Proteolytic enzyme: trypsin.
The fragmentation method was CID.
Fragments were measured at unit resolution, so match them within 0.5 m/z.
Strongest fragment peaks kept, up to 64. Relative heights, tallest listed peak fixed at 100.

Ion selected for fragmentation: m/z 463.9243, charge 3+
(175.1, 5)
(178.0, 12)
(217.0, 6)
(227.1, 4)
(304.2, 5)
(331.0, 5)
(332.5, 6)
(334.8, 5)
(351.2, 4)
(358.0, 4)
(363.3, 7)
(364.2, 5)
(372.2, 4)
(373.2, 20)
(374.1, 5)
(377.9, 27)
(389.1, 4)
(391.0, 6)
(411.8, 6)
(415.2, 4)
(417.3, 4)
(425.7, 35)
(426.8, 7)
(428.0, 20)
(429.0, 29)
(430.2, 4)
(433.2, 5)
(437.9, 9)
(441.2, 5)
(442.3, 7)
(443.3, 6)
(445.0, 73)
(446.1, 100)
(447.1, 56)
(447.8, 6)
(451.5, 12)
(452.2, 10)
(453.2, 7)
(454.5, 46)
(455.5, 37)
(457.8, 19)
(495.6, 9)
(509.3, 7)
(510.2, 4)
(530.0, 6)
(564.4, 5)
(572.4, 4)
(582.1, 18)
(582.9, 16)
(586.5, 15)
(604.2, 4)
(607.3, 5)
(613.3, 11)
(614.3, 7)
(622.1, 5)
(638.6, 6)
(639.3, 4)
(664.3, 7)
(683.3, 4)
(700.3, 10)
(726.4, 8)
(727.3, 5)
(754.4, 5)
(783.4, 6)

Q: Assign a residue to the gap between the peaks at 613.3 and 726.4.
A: The step is 113.1; leucine or isoleucine (L/I) has residue mass 113.1 and matches it.

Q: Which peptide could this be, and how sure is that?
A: DRDLIIGPHPTR
Match confidence: 0.99

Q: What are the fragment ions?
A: 175.1 [y1+] | 373.2 [y3+] | 607.3 [y5+] | 664.3 [y6+] | 446.1 [y8++] | 425.7 [y11+++] | 613.3 [b5+] | 726.4 [b6+] | 783.4 [b7+] | 457.8 [parent-H2O+++] | 374.1 [y3+ isotope]